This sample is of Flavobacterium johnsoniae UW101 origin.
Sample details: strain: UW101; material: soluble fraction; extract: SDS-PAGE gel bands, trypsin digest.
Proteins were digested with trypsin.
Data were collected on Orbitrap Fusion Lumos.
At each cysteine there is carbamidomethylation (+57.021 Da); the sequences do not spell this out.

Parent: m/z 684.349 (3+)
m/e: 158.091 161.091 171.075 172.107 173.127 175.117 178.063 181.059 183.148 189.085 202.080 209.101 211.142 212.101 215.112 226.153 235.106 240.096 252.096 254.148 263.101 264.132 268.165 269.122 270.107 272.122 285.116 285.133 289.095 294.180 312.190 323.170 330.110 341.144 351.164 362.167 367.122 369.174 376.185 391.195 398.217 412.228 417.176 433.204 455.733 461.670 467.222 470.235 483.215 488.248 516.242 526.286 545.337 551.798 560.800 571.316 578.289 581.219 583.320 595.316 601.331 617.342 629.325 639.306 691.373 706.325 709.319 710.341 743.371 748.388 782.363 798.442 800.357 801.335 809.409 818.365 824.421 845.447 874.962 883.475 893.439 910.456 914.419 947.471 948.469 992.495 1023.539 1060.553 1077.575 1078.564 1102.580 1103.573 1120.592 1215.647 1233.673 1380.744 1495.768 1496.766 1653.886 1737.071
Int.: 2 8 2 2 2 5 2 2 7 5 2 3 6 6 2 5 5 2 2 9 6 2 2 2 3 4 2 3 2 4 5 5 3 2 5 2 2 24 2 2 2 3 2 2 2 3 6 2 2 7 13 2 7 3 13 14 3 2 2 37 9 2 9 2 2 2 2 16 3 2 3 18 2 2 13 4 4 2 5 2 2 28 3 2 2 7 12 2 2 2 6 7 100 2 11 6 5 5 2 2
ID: TSNPGVDFLPLTVDYREK
Confidence: firm
Modifications: none
Chemical formula: C92H143N23O30
Calculated monoisotopic mass: 2050.0371 Da
Backbone bonds with an ion: 11 of 17
Source protein: Polyribonucleotide nucleotidyltransferase (pnp, A5FJZ1)
Organism: Flavobacterium johnsoniae
Observed mass: 2050.025 Da
Stretches of unproven order: T1-S2, P4-V6, Y15-K18
Peak assignments: a2 161.091; b2-H2O 171.075; int. LP-CO 183.148; b2 189.085; int. SN 202.080; int. LP 211.142; int. NP 212.101; int. DF-CO 235.106; int. PGV 254.148; int. DF 263.101; int. NPG 269.122; int. GVD 272.122; b3-H2O 285.116; int. PLT-H2O 294.180; int. PLT 312.190; int. VDF 362.167; int. PGVD 369.174; int. DFL 376.185; y7++ 455.733; int. PGVDF 516.242; int. PLTVD 526.286; y9-H2O++ 551.798; y9++ 560.800; y4-NH3 578.289; y4 595.316; y10++ 617.342; int. PGVDFL 629.325; y5 710.341; y12++ 748.388; b8-H2O 800.357; b8-NH3 801.335; y6 809.409; b8 818.365; y15++ 874.962; y7 910.456; b9-NH3 914.419; y8 1023.539; y9-H2O 1102.580; y9-NH3 1103.573; y9 1120.592; y10 1233.673; y11 1380.744; y12 1495.768; y12 isotope 1496.766